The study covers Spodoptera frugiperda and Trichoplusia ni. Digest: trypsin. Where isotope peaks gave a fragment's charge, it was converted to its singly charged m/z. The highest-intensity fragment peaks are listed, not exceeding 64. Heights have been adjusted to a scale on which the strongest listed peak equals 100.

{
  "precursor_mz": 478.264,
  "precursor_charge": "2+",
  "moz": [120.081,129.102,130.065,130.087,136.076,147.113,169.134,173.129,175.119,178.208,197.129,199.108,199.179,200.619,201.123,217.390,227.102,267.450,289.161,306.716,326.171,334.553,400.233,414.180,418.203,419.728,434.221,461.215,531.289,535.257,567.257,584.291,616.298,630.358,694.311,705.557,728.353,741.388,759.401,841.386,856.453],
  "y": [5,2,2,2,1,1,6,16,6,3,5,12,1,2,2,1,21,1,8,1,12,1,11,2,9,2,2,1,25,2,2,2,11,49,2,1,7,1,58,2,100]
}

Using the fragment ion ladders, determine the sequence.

Precursor: m/z 478.264; charge: 2+; neutral mass: 954.513 Da.

y series, reading in from the C-terminus, initial value water plus a proton (19.018):
y1 175.119: +156.101 = R
y2 289.161: +114.042 = N
y3 418.203: +129.042 = E
y4 531.289: +113.086 = L/I
y5 630.358: +99.069 = V
y6 759.401: +129.043 = E
y7 856.453: +97.052 = P
Step from the last y ion to MH+: 99.07 = V

b fragments, read from the N-terminus, starting with one proton (1.007):
b2 197.129: +196.122 = tentatively P + V, order unknown
b3 326.171: +129.042 = E

The matched peptide is VPEVIENR, calculated mass 954.513 Da. The mass differences alone cannot distinguish L from I.

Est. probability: 99%
Fragment assignments: {"a(2)": 169.134, "y(1)": 175.119, "b(2)": 197.129, "internal PE-CO": 199.108, "internal PE": 227.102, "y(2)": 289.161, "b(3)": 326.171, "y(3)": 418.203, "y(7)-H2O++": 419.728, "y(4)": 531.289, "y(5)": 630.358, "y(6)-H2O": 741.388, "y(6)": 759.401, "y(7)": 856.453}